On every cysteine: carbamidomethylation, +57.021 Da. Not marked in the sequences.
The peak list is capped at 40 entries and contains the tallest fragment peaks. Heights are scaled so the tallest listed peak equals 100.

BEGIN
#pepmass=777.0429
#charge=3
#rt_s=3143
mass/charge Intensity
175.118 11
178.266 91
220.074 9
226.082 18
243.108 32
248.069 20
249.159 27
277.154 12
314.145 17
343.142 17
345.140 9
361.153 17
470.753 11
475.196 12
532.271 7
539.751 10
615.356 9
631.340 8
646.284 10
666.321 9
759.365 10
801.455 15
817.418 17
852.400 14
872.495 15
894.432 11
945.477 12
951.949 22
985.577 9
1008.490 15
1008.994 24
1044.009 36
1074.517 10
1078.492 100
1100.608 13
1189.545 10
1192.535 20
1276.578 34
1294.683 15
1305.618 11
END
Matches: {"NQALN(deam)TDNYGHDLASVQALQR": 0.95}
Modified residues: deamidation on N5; Monoisotopic mass: 2328.1095 Da; Share of listed intensity explained: 34%; Cleavages seen: 11 of 20; Protein: Spectrin alpha chain, non-erythrocytic 1 (SPTAN1, A0A2I3MT40); Residues: 1389-1409; Observed mass: 2328.107 Da; Order not shown by the fragments: N1-Q2, T6-Y9, G10-H11, S15-V16, Q17-Q20
Fragment matches: 175.118 (y(1)); 226.082 (b(2)-NH3); 243.108 (b(2)); 314.145 (b(3)); 615.356 (y(5)); 801.455 (y(7)); 872.495 (y(8)); 894.432 (y(16) 2+); 951.949 (y(17) 2+); 985.577 (y(9)); 1008.490 (y(18) 2+); 1008.994 (y(18) 2+ M+1); 1044.009 (y(19) 2+); 1100.608 (y(10)); 1294.683 (y(12))

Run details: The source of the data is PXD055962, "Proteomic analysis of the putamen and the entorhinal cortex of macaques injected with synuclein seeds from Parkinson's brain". The sample: organism: Papio (baboon). Protease for the digest: trypsin. The instrument was Orbitrap Fusion Lumos, and the fragmentation method was HCD.